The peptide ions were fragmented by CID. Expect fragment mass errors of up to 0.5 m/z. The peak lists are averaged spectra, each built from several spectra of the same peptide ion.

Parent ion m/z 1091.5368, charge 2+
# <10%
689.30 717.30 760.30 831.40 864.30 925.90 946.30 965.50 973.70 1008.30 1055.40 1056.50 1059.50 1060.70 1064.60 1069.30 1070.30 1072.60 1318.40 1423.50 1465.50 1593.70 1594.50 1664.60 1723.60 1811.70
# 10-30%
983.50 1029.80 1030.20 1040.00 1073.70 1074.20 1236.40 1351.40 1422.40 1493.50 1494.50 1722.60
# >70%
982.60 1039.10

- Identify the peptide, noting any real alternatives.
  EVAAFAQFGSDLDAATQQLLS [near certain]

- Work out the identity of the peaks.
  b15 = 1493.50, b14 = 1422.40, b15 M+1 = 1494.50, b17 = 1722.60, b12 = 1236.40, b13 = 1351.40, y6 = 689.30, y14 = 1465.50, b8 = 864.30, y13 = 1318.40, b16 = 1594.50, b14 M+1 = 1423.50, y9 = 946.30, b10 = 1008.30, b17 M+1 = 1723.60, y7 = 760.30, y16 = 1664.60, y8 = 831.40, y15 = 1593.70, y17 = 1811.70, b7 = 717.30, y10 = 1059.50